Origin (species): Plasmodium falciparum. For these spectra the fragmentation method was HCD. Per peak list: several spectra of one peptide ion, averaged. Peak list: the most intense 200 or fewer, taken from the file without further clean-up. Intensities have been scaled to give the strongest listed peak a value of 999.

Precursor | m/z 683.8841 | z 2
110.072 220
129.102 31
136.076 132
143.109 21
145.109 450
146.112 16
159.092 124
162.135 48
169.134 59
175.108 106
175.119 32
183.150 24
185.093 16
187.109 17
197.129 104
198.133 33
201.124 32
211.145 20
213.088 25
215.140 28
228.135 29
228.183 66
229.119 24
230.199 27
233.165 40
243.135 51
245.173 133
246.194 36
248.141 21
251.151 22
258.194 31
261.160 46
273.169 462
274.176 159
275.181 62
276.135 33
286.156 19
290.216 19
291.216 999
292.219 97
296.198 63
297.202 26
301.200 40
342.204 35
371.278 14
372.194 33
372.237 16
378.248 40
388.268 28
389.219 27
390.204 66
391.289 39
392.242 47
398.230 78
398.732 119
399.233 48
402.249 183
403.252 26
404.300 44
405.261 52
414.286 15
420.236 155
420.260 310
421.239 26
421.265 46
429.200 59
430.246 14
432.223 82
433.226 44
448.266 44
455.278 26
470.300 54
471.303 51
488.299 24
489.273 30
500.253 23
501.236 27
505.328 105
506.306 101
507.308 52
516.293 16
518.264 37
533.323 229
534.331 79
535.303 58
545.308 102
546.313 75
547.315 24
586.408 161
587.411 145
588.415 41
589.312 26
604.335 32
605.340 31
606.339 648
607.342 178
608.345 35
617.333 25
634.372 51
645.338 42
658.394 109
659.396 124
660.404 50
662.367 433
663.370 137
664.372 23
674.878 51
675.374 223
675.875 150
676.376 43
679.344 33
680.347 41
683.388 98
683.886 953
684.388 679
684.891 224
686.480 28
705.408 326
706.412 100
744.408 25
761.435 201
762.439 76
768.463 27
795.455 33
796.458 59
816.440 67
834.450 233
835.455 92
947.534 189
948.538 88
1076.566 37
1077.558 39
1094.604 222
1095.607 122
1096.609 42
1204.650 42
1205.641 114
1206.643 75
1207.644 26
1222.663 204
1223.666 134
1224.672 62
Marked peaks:
y1 +K[iTRAQ4plex] 291.216
y2 +E 420.260
y3 +W 606.339
y4 +V 705.408
y5 +E 834.450
y7 +FL 1094.604
b1 +[iTRAQ4plex]-Q 273.169
b2 +F 420.236
b3 +L 533.323
b4 +E 662.367
b5 +V 761.435
b7 +WE 1076.566
y2-18 402.249
y3-17 589.312
y5-18 816.440
b3-17 516.293
b4-17 645.338
b5-17 744.408
a1 245.173
a2 392.242
a3 505.328
a4 634.372
precursor-18^2 674.878
precursor-17^2 675.374
precursor^2 683.886
int. EV-28 201.124
int. LE-28 215.140
int. EV 229.119
int. FL-28 233.165
int. LE 243.135
int. FL 261.160
int. VW 286.156
int. LEV 342.204
int. FLE-18 372.194
int. FLE 390.204
int. FLEV 489.273
imm. W 159.092
cleaved tag 145.109
cleaved tag M+1 146.112
b1 M+1 274.176
b1 M+2 275.181
y1 M+1 292.219
y2-18 M+1 403.252
b2 M+1 421.239
y2 M+1 421.265
b3 M+1 534.331
y3 M+1 607.342
y3 M+2 608.345
b4 M+1 663.370
b4 M+2 664.372
precursor-17^2 M+1 675.875
precursor-17^2 M+2 676.376
precursor^2 M+1 684.388
precursor^2 M+2 684.891
y4 M+1 706.412
b5 M+1 762.439
y5 M+1 835.455
b7 M+1 1077.558
y7 M+1 1095.607
y7 M+2 1096.609
Suggested sequence: [iTRAQ4plex]-QFLEVWEK[iTRAQ4plex] - 99%
Monoisotopic mass: 1365.7536 Da
Bonds covered: 7 of 7